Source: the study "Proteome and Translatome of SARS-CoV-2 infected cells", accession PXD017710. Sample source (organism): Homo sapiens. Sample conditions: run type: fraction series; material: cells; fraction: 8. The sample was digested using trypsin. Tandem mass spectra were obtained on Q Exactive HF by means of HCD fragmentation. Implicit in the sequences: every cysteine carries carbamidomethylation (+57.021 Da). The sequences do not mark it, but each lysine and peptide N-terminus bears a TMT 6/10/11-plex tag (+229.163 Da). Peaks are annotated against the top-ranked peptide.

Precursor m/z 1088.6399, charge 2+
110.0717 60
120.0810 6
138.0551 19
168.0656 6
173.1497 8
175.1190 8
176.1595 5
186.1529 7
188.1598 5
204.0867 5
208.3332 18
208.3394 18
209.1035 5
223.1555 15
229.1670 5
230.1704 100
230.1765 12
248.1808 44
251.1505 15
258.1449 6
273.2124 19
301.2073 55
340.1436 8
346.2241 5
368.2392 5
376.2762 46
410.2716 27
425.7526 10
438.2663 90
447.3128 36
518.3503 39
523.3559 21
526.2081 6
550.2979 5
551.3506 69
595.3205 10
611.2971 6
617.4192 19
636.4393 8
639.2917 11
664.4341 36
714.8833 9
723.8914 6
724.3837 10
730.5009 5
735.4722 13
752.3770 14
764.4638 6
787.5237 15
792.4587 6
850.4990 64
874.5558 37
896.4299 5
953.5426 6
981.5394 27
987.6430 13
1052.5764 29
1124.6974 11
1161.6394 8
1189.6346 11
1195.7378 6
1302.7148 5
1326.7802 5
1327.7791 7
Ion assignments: 376.2762 -> y_1; 447.3128 -> y_2; 518.3503 -> y_3; 617.4192 -> y_4; 730.5009 -> y_5; 787.5237 -> y_6; 874.5558 -> y_7; 987.6430 -> y_8; 1124.6974 -> y_9; 1195.7378 -> y_10; 1326.7802 -> y_11; 301.2073 -> b_1; 438.2663 -> b_2; 551.3506 -> b_3; 664.4341 -> b_4; 735.4722 -> b_5; 850.4990 -> b_6; 981.5394 -> b_7; 1052.5764 -> b_8; 1189.6346 -> b_9; 595.3205 -> b_9 2+; 1302.7148 -> b_10; 723.8914 -> b_12 2+; 714.8833 -> b_12-H2O 2+; 273.2124 -> a_1; 410.2716 -> a_2; 523.3559 -> a_3; 636.4393 -> a_4; 953.5426 -> a_7; 1161.6394 -> a_9; 209.1035 -> int(AH); 223.1555 -> int(HL-CO); 251.1505 -> int(HL); 258.1449 -> int(ISG); 340.1436 -> int(MAH); 110.0717 -> imm. H; 230.1704 -> whole tag; 1327.7791 -> y_11 isotope
Shortlist:
- AHLLADMAHISGLVAAK 0.99
PTMs: only the fixed ones | Formula: C92[13C]8H168N24[15N]2O25S | Theoretical neutral mass: 2175.2604 Da | Error: +2.2 ppm | Share of listed intensity explained: 79% | Protein's organism: Homo sapiens | Neutral mass: 2175.265 Da | Stretches of unproven order: none